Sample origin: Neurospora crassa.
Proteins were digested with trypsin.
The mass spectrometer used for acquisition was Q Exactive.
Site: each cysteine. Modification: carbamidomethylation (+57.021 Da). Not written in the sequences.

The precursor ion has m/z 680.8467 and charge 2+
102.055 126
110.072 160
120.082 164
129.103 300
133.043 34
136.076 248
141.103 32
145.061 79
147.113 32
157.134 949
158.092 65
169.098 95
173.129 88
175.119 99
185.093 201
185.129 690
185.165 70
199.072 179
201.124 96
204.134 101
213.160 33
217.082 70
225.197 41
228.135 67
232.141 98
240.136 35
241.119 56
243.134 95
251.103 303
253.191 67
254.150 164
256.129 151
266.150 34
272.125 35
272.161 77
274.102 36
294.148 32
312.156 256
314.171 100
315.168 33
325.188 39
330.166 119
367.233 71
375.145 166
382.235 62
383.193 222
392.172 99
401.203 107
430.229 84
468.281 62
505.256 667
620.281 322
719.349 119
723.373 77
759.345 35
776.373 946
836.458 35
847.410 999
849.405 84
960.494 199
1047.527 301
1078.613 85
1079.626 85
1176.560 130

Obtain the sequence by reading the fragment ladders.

Given a precursor m/z of 680.8467 and a charge of 2+, the neutral mass equals 1359.679 Da.

y ladder from the C-terminus, baseline water + proton = 19.018:
y1 175.119: +156.101 = R
y2 232.141: +57.022 = G
y3 392.172: +160.031 = C(+57.02)
y4 505.256: +113.084 = L/I
y5 620.281: +115.025 = D
y6 719.349: +99.068 = V
y7 776.373: +57.024 = G
y8 847.410: +71.037 = A
y9 960.494: +113.084 = L/I
y10 1047.527: +87.033 = S
y11 1176.560: +129.033 = E
Delta mass, final y ion to intact peptide (MH+): 184.13 = tentatively A + L/I, order unknown

Series: b; read from: N-terminus; start: a proton (1.007):
b2 185.129: +184.122 = tentatively A + L/I, order unknown
b3 314.171: +129.042 = E
b4 401.203: +87.032 = S

Putting the steps together: <gap 184.122>ESLAGVDLCGR. This is not a full sequence. L stands for leucine or isoleucine, which have the same mass.

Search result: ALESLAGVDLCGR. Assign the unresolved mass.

184.122 Da is AL, whose residues add up to 184.121.
Total: 1359.682 Da calculated, 1359.679 Da from the precursor.

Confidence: 99%
Ions assigned:
| m/z | ion |
|---|---|
| 175.119 | y1 |
| 232.141 | y2 |
| 392.172 | y3 |
| 505.256 | y4 |
| 620.281 | y5 |
| 719.349 | y6 |
| 776.373 | y7 |
| 847.410 | y8 |
| 960.494 | y9 |
| 1047.527 | y10 |
| 1176.560 | y11 |
| 185.129 | b2 |
| 314.171 | b3 |
| 401.203 | b4 |
| 158.092 | y1-NH3 |
| 375.145 | y3-NH3 |
| 759.345 | y7-NH3 |
| 383.193 | b4-H2O |
| 157.134 | a2 |
| 173.129 | internal SL-CO |
| 199.072 | internal ES-H2O |
| 201.124 | internal SL |
| 217.082 | internal ES |
| 228.135 | internal AGV |
| 243.134 | internal LE |
| 254.150 | internal SLA-H2O |
| 272.125 | internal GVD |
| 272.161 | internal SLA |
| 312.156 | internal LES-H2O |
| 330.166 | internal LES |
| 102.055 | imm. E |
| 133.043 | imm. C(cam) |